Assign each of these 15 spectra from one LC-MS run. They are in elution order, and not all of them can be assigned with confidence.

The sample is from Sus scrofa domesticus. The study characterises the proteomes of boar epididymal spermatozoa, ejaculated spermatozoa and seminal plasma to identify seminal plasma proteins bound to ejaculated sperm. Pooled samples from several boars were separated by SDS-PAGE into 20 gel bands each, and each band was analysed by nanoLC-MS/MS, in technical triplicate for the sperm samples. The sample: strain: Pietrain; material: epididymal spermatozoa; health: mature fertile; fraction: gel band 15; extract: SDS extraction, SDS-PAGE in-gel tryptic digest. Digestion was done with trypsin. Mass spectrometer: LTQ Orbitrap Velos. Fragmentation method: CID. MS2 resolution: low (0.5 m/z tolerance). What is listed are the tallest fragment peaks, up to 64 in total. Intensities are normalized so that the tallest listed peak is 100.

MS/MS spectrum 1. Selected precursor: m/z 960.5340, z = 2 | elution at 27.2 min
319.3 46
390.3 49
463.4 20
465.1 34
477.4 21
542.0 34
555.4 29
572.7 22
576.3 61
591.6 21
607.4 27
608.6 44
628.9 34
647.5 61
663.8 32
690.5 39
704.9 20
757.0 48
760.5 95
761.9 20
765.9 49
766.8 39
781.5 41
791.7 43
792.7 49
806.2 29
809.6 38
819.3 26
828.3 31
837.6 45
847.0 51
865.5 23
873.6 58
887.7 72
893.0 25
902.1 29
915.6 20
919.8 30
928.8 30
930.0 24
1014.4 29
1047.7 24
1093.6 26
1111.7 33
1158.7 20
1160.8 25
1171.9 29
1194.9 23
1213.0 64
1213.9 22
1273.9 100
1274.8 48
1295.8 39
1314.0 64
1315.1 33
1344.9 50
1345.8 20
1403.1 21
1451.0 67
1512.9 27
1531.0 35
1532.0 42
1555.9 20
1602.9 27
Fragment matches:
| m/z | ion |
|---|---|
| 319.3 | y3 |
| 390.3 | y4 |
| 576.3 | y6 |
| 647.5 | y7 |
| 760.5 | y8 |
| 873.6 | y9 |
| 1111.7 | y11 |
| 1213.0 | y12 |
| 1314.0 | y13 |
| 1451.0 | y14 |
| 847.0 | y16++ |
| 607.4 | b5 |
| 809.6 | b7 |
| 1047.7 | b9 |
| 1160.8 | b10 |
| 1273.9 | b11 |
| 1344.9 | b12 |
| 1531.0 | b14 |
| 1093.6 | y11-H2O |
| 1194.9 | y12-H2O |
| 690.5 | b6-H2O |
| 791.7 | b7-H2O |
| 1512.9 | b14-H2O |
| 1213.9 | y12 isotope |
| 1274.8 | b11 isotope |
| 1315.1 | y13 isotope |
| 1345.8 | b12 isotope |
First choice: KVLEHTTHTLLAGEAATK
Estimated confidence: confident, 99%
Modifications: none

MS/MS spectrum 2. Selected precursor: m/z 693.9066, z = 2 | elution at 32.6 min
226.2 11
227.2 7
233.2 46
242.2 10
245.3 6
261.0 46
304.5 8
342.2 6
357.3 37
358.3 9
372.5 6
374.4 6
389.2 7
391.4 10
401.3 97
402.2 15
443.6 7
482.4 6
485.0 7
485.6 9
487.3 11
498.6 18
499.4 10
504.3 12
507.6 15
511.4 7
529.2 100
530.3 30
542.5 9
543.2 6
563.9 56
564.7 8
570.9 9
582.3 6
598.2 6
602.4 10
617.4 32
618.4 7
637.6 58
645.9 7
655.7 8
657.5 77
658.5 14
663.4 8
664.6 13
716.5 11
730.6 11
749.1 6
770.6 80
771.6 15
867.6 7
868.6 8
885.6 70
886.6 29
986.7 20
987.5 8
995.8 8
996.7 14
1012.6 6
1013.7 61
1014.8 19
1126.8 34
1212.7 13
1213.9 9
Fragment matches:
| m/z | ion |
|---|---|
| 401.3 | y3 |
| 529.2 | y4 |
| 657.5 | y5 |
| 770.6 | y6 |
| 885.6 | y7 |
| 443.6 | y7++ |
| 1013.7 | y8 |
| 507.6 | y8++ |
| 1126.8 | y9 |
| 563.9 | y9++ |
| 637.6 | y10++ |
| 374.4 | b3 |
| 617.4 | b5 |
| 730.6 | b6 |
| 986.7 | b8 |
| 542.5 | b9++ |
| 1212.7 | b10 |
| 511.4 | y4-H2O |
| 867.6 | y7-H2O |
| 868.6 | y7-NH3 |
| 996.7 | y8-NH3 |
| 498.6 | y8-H2O++ |
| 233.2 | a2 |
| 402.2 | y3 isotope |
| 530.3 | y4 isotope |
| 618.4 | b5 isotope |
| 658.5 | y5 isotope |
| 771.6 | y6 isotope |
| 886.6 | y7 isotope |
| 987.5 | b8 isotope |
| 1014.8 | y8 isotope |
| 1213.9 | b10 isotope |
First choice: IFLQDIKKPER
Estimated confidence: confident, 99%
Modifications: none

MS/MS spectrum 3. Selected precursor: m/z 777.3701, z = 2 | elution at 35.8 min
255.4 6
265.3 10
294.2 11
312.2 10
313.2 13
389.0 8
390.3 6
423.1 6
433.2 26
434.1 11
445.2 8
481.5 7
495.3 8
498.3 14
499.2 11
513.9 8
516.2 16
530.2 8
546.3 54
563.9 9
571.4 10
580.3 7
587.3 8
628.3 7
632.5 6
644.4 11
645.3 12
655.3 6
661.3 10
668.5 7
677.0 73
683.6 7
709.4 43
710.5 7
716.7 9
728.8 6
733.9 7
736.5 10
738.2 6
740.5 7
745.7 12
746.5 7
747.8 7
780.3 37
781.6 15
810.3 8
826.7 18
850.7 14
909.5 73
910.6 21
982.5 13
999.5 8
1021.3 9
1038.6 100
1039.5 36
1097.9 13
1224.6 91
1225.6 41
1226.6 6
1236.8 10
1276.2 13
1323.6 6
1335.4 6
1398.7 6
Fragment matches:
| m/z | ion |
|---|---|
| 433.2 | y4 |
| 546.3 | y5 |
| 709.4 | y6 |
| 780.3 | y7 |
| 909.5 | y8 |
| 1038.6 | y9 |
| 1224.6 | y10 |
| 677.0 | y11++ |
| 516.2 | b4 |
| 645.3 | b5 |
| 312.2 | b3-H2O |
| 313.2 | b3-NH3 |
| 498.3 | b4-H2O |
| 628.3 | b5-NH3 |
| 710.5 | y6 isotope |
| 910.6 | y8 isotope |
| 1039.5 | y9 isotope |
| 1225.6 | y10 isotope |
First choice: NSKWEEAYINSGR
Estimated confidence: confident, 99%
Modifications: none
From protein: PMIS2 transmembrane protein (A0A8D0Z5A1)
Protein positions: 63-75
Species: Sus scrofa

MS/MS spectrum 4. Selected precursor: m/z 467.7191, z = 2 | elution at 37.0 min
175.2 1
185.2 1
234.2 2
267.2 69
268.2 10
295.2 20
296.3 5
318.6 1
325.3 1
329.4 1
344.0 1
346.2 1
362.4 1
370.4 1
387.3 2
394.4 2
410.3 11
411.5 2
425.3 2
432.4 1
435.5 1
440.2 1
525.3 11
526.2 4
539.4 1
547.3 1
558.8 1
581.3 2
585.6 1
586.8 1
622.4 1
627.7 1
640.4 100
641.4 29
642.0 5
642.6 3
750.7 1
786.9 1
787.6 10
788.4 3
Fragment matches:
| m/z | ion |
|---|---|
| 234.2 | y2 |
| 525.3 | y4 |
| 640.4 | y5 |
| 787.6 | y6 |
| 295.2 | b2 |
| 410.3 | b3 |
| 267.2 | a2 |
| 411.5 | b3 isotope |
| 526.2 | y4 isotope |
| 641.4 | y5 isotope |
First choice: FFDYQSK
Estimated confidence: confident, 99%
Modifications: none
From protein: F-actin-capping protein subunit alpha (CAPZA3, A0A8D0M9B4)
Protein positions: 83-89
Species: Sus scrofa

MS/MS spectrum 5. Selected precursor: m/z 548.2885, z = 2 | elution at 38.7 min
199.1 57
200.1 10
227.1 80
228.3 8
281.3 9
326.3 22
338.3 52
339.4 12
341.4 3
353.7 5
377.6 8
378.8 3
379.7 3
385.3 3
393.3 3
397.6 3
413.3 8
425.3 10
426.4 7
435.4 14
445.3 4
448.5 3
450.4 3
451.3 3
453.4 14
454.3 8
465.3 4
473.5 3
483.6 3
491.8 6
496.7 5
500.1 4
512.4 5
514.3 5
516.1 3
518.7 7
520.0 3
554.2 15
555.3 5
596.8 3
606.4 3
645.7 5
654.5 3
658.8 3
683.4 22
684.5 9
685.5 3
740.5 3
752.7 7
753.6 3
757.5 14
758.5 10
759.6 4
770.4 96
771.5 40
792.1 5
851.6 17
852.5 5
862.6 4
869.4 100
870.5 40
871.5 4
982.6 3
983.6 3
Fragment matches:
| m/z | ion |
|---|---|
| 338.3 | y2 |
| 453.4 | y3 |
| 554.2 | y4 |
| 683.4 | y5 |
| 770.4 | y6 |
| 869.4 | y7 |
| 435.4 | y7++ |
| 982.6 | y8 |
| 491.8 | y8++ |
| 227.1 | b2 |
| 326.3 | b3 |
| 413.3 | b4 |
| 758.5 | b7 |
| 740.5 | b7-H2O |
| 199.1 | a2 |
| 385.3 | a4 |
| 514.3 | a5 |
| 555.3 | y4 isotope |
| 684.5 | y5 isotope |
| 759.6 | b7 isotope |
| 771.5 | y6 isotope |
| 870.5 | y7 isotope |
First choice: LLVSETDYR
Estimated confidence: confident, 99%
Modifications: none

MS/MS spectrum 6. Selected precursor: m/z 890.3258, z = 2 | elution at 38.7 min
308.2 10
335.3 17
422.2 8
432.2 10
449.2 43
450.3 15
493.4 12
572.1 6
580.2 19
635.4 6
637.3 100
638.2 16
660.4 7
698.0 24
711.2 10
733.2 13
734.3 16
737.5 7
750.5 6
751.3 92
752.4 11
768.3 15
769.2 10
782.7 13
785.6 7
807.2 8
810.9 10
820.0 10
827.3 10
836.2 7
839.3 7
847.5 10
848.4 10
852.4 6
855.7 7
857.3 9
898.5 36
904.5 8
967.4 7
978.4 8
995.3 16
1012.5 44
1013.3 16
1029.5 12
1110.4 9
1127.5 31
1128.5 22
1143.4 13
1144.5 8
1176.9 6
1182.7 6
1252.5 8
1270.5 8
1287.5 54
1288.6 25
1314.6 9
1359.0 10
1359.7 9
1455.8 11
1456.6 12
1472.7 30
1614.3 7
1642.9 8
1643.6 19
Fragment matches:
| m/z | ion |
|---|---|
| 335.3 | y2 |
| 449.2 | y3 |
| 580.2 | y4 |
| 637.3 | y5 |
| 751.3 | y6 |
| 898.5 | y7 |
| 1012.5 | y8 |
| 1127.5 | y9 |
| 1287.5 | y10 |
| 1472.7 | y12 |
| 308.2 | b2 |
| 422.2 | b3 |
| 493.4 | b4 |
| 768.3 | b6 |
| 1029.5 | b8 |
| 1143.4 | b9 |
| 432.2 | y3-NH3 |
| 734.3 | y6-NH3 |
| 1270.5 | y10-NH3 |
| 750.5 | b6-H2O |
| 1182.7 | b10-H2O |
| 1314.6 | b11-NH3 |
| 450.3 | y3 isotope |
| 638.2 | y5 isotope |
| 752.4 | y6 isotope |
| 1013.3 | y8 isotope |
| 1128.5 | y9 isotope |
| 1144.5 | b9 isotope |
| 1288.6 | y10 isotope |
First choice: FC(+57.02)NAC(+57.02)DNFNGMNC(+57.02)R
Estimated confidence: confident, 99%
Modifications: carbamidomethylation on C2, carbamidomethylation on C5 and carbamidomethylation on C13

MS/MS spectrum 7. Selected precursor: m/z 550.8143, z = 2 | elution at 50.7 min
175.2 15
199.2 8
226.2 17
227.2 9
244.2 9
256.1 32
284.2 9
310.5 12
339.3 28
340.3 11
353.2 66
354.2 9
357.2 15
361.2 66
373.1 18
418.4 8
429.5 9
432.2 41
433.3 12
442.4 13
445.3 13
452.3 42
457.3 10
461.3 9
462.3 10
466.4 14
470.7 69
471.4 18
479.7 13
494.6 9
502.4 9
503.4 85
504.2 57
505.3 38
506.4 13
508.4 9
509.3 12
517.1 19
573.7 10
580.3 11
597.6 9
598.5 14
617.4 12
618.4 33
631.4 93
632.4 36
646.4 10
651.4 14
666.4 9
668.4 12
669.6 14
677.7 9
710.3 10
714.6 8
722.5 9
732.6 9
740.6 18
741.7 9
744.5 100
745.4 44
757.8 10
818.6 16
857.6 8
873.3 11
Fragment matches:
| m/z | ion |
|---|---|
| 175.2 | y1 |
| 361.2 | y2 |
| 432.2 | y3 |
| 503.4 | y4 |
| 631.4 | y5 |
| 744.5 | y6 |
| 857.6 | y7 |
| 429.5 | y7++ |
| 244.2 | b3 |
| 357.2 | b4 |
| 598.5 | b6 |
| 669.6 | b7 |
| 740.6 | b8 |
| 226.2 | b3-H2O |
| 339.3 | b4-H2O |
| 452.3 | b5-H2O |
| 580.3 | b6-H2O |
| 651.4 | b7-H2O |
| 722.5 | b8-H2O |
| 433.3 | y3 isotope |
| 632.4 | y5 isotope |
| 741.7 | b8 isotope |
| 745.4 | y6 isotope |
First choice: AATIIQAAWR
Estimated confidence: confident, 99%
Modifications: none

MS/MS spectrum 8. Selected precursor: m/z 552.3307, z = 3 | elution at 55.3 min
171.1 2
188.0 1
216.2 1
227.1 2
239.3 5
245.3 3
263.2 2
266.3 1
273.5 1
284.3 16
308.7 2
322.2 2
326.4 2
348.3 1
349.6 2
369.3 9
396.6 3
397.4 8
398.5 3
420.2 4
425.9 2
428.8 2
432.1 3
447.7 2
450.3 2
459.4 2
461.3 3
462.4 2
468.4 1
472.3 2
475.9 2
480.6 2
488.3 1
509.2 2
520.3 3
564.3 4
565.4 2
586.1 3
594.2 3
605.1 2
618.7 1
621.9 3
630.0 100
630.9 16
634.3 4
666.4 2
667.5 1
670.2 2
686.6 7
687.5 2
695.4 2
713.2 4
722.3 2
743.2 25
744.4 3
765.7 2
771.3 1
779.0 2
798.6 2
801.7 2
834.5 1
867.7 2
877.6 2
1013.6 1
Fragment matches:
| m/z | ion |
|---|---|
| 322.2 | y5++ |
| 630.0 | y10++ |
| 686.6 | y11++ |
| 743.2 | y12++ |
| 171.1 | b2 |
| 284.3 | b3 |
| 397.4 | b4 |
| 369.3 | b7++ or a4 |
First choice: VALIPSRFQVQQLR
Estimated confidence: probable, 90%
Modifications: none

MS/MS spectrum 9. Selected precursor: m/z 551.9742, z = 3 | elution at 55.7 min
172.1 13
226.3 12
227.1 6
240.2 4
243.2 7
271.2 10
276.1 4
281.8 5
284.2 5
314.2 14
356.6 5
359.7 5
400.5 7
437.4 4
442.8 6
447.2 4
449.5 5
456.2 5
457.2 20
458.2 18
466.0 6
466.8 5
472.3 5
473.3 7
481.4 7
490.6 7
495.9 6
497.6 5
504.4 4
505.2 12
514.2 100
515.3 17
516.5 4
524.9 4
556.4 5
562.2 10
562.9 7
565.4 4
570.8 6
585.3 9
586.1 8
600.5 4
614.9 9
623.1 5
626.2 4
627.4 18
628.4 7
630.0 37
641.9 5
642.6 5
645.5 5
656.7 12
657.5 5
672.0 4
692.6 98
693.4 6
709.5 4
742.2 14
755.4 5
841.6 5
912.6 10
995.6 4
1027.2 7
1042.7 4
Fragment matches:
| m/z | ion |
|---|---|
| 514.2 | y5 |
| 627.4 | y6 |
| 314.2 | y6++ |
| 641.9 | y11++ |
| 692.6 | y12++ |
| 742.2 | y13++ |
| 172.1 | b2 |
| 271.2 | b3 |
| 912.6 | b8 |
| 505.2 | b9-H2O++ |
| 457.2 | y4 or b8++ |
| 562.2 | b10-H2O++ or b10-NH3++ |
| 585.3 | y10++ or a6 |
| 515.3 | y5 isotope |
| 628.4 | y6 isotope |
First choice: GNVTIKIWDIGGQPR
Estimated confidence: likely, 70%
Other contenders: GNVTIKLWDIGGQPR (unlikely, 25%)
The I/L forms fit the peaks equally well.

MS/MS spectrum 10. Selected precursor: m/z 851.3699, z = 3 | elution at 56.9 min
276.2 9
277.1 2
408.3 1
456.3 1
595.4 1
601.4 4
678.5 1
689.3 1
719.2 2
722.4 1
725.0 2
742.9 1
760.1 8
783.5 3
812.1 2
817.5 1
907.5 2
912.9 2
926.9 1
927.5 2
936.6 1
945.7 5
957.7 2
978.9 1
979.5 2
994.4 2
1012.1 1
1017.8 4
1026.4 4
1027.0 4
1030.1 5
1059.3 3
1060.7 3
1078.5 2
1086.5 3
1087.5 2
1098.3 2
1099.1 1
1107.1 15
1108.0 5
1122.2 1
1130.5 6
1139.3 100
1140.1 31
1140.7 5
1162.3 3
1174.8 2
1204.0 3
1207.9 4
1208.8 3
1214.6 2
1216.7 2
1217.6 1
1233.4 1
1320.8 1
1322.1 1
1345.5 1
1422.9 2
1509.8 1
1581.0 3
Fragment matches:
| m/z | ion |
|---|---|
| 945.7 | y9 |
| 1060.7 | y10 |
| 1207.9 | y11 |
| 1026.4 | y18++ |
| 1139.3 | y20++ |
| 760.1 | y20+++ |
| 1174.8 | y21++ |
| 276.2 | b3 |
| 1107.1 | b20-H2O++ |
| 1208.8 | y11 isotope |
First choice: M(+15.99)GAPEYGM(+15.99)AEYLFDKHTLGSSES
Estimated confidence: probable, 90%
Modifications: oxidation on M1 and oxidation on M8

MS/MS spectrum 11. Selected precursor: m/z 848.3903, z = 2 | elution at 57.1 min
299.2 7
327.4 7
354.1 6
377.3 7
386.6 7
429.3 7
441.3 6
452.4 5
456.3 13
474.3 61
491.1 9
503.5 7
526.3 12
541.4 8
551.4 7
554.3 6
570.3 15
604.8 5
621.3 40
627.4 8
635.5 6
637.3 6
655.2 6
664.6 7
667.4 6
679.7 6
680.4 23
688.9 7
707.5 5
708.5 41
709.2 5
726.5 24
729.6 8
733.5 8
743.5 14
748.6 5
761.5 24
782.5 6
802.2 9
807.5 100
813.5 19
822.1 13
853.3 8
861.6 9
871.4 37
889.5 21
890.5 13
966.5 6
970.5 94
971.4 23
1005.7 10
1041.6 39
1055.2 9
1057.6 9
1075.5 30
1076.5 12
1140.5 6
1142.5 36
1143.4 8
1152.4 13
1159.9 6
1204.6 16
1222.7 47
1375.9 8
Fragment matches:
| m/z | ion |
|---|---|
| 377.3 | y3 |
| 474.3 | y4 |
| 621.3 | y5 |
| 807.5 | y6 |
| 970.5 | y7 |
| 1041.6 | y8 |
| 1142.5 | y9 |
| 688.9 | y11++ |
| 554.3 | b5 |
| 655.2 | b6 |
| 726.5 | b7 |
| 889.5 | b8 |
| 1075.5 | b9 |
| 1222.7 | b10 |
| 456.3 | y4-H2O |
| 761.5 | y12-H2O++ |
| 637.3 | b6-H2O |
| 708.5 | b7-H2O |
| 871.4 | b8-H2O |
| 1057.6 | b9-H2O |
| 1204.6 | b10-H2O |
| 526.3 | a5 |
| 627.4 | a6 |
| 861.6 | a8 |
| 890.5 | b8 isotope |
| 971.4 | y7 isotope |
| 1076.5 | b9 isotope |
| 1143.4 | y9 isotope |
First choice: GVYYATAYWM(+15.99)PTEK
Estimated confidence: confident, 99%
Modifications: oxidation on M10
From protein: Phospholipase B-like (PLBD1, A0A8D1QID7)
Protein positions: 35-48
Species: Sus scrofa

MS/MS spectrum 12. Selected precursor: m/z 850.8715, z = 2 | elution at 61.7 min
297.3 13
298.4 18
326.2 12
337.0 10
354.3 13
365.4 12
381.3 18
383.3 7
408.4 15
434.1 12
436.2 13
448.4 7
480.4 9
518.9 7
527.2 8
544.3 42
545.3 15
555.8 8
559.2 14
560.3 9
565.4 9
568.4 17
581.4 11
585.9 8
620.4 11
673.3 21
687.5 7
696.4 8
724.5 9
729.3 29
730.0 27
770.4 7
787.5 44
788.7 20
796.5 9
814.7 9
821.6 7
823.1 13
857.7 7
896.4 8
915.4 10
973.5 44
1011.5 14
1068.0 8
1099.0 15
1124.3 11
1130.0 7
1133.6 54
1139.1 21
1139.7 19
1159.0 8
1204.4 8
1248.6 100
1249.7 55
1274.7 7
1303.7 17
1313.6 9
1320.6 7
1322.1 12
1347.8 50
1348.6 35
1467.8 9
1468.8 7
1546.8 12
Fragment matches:
| m/z | ion |
|---|---|
| 381.3 | y3 |
| 544.3 | y4 |
| 673.3 | y5 |
| 787.5 | y6 |
| 973.5 | y7 |
| 1133.6 | y8 |
| 1248.6 | y9 |
| 1347.8 | y10 |
| 1546.8 | y12 |
| 354.3 | b4 |
| 568.4 | b6 |
| 1320.6 | b11 |
| 1467.8 | b12 |
| 770.4 | y6-NH3 |
| 436.2 | b5-NH3 |
| 896.4 | b8-H2O |
| 1011.5 | b9-NH3 |
| 326.2 | a4 |
| 545.3 | y4 isotope |
| 1249.7 | y9 isotope |
| 1348.6 | y10 isotope |
| 1468.8 | b12 isotope |
First choice: GPAQVDC(+57.02)WNEYFSK
Estimated confidence: confident, 99%
Modifications: carbamidomethylation on C7

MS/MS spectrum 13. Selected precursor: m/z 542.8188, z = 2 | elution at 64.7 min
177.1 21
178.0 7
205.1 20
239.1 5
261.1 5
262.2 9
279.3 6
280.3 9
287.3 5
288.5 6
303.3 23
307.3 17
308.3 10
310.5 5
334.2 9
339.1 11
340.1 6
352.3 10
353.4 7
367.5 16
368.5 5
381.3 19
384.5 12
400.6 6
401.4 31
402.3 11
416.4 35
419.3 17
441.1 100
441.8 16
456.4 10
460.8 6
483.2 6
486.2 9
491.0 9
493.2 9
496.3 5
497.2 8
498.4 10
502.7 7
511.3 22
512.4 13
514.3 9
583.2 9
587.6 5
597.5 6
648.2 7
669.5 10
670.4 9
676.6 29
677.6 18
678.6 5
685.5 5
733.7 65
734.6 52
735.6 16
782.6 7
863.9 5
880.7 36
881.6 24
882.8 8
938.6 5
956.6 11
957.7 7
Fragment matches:
| m/z | ion |
|---|---|
| 303.3 | y2 |
| 416.4 | y3 |
| 676.6 | y5 |
| 339.1 | y5++ |
| 733.7 | y6 |
| 367.5 | y6++ |
| 880.7 | y7 |
| 441.1 | y7++ |
| 205.1 | b2 |
| 352.3 | b3 |
| 669.5 | b6 |
| 782.6 | b7 |
| 938.6 | b8 |
| 334.2 | b3-H2O |
| 177.1 | a2 |
| 381.3 | a4 |
| 881.6 | y7 isotope |
First choice: GFFGFLLRK
Estimated confidence: confident, 99%
Modifications: none

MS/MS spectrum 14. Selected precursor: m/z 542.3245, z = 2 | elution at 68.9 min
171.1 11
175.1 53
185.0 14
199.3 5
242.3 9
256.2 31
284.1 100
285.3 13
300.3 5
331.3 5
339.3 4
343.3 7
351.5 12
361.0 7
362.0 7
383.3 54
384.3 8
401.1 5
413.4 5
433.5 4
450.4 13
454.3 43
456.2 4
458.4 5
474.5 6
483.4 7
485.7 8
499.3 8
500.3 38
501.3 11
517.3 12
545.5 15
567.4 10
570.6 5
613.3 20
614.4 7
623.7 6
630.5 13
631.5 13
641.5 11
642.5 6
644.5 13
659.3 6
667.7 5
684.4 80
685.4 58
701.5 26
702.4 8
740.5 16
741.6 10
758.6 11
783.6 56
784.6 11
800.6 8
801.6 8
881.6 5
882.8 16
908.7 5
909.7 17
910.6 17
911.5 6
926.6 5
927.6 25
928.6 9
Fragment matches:
| m/z | ion |
|---|---|
| 175.1 | y1 |
| 331.3 | y2 |
| 517.3 | y3 |
| 630.5 | y4 |
| 701.5 | y5 |
| 351.5 | y5++ |
| 800.6 | y6 |
| 450.4 | y7++ |
| 185.0 | b2 |
| 284.1 | b3 |
| 383.3 | b4 |
| 454.3 | b5 |
| 567.4 | b6 |
| 909.7 | b8 |
| 499.3 | y3-H2O |
| 500.3 | y3-NH3 |
| 684.4 | y5-NH3 |
| 256.2 | a3 |
| 384.3 | b4 isotope |
| 501.3 | y3-NH3 isotope |
| 702.4 | y5 isotope |
First choice: (+42.01)-AAVVALWRR
Estimated confidence: confident, 99%
Modifications: acetylation on the N-terminus

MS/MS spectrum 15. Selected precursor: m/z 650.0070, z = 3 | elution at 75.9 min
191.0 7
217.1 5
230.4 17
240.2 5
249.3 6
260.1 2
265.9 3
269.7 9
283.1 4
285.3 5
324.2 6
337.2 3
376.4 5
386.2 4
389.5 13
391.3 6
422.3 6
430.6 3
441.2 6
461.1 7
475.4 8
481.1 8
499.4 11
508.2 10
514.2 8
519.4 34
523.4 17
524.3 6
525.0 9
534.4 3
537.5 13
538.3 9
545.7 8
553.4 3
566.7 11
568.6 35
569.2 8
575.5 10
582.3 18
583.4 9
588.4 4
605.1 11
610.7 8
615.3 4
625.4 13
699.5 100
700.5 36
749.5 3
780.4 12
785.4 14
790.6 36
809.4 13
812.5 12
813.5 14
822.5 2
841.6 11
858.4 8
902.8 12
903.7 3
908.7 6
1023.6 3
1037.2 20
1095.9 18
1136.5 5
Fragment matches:
| m/z | ion |
|---|---|
| 260.1 | y2 |
| 699.5 | y7 |
| 812.5 | y8 |
| 269.7 | b4++ |
| 780.4 | b6 |
| 519.4 | b8++ |
| 1136.5 | b9 |
| 568.6 | b9++ |
| 1023.6 | y10-NH3 |
| 625.4 | b10++ or y6-NH3 |
| 700.5 | y7 isotope |
First choice: M(+15.99)LNYIEQEVIGPDGLIK
Estimated confidence: confident, 99%
Modifications: oxidation on M1
From protein: Rhophilin associated tail protein 1 (ROPN1, I3LT05)
Protein positions: 183-199
Species: Sus scrofa